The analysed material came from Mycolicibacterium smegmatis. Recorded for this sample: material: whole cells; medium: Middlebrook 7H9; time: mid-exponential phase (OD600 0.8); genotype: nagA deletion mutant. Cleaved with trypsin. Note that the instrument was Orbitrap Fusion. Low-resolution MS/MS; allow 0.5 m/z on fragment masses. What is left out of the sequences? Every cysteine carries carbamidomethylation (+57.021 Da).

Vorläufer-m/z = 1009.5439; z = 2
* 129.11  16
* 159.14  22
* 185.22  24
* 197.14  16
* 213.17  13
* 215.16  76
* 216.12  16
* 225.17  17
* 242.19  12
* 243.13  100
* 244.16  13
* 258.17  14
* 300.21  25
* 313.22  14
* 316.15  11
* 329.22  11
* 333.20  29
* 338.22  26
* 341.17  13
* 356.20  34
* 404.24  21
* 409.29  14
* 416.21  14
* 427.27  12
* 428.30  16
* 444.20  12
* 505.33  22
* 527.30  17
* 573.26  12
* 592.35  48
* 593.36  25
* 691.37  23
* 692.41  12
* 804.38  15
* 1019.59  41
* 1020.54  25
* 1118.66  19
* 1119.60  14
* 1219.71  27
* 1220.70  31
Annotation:
129.11,y(1)-18
159.14,immonium W
215.16,a(2)
225.17,b(2)-18
243.13,b(2)
316.15,y(2)-17
333.20,y(2)
338.22,b(3)-18
356.20,b(3)
404.24,y(3)
409.29,b(4)-18
427.27,b(4)
505.33,y(4)
592.35,y(5)
593.36,y(5) iso1
691.37,y(6)
692.41,y(6) iso1
804.38,y(7)
1019.59,y(9)
1020.54,y(9) iso1
1118.66,y(10)
1119.60,y(10) iso1
1219.71,y(11)
Possible sequences:
1. ELIADSGLTVSQLVSTAWK (0.99)
Mods: none
Share of listed intensity explained: 71%
Protein match: Catalase-peroxidase 1 (katG1, A0R609)
Residues: 465-483
Organism: Mycolicibacterium smegmatis
Measured neutral mass: 2017.073 Da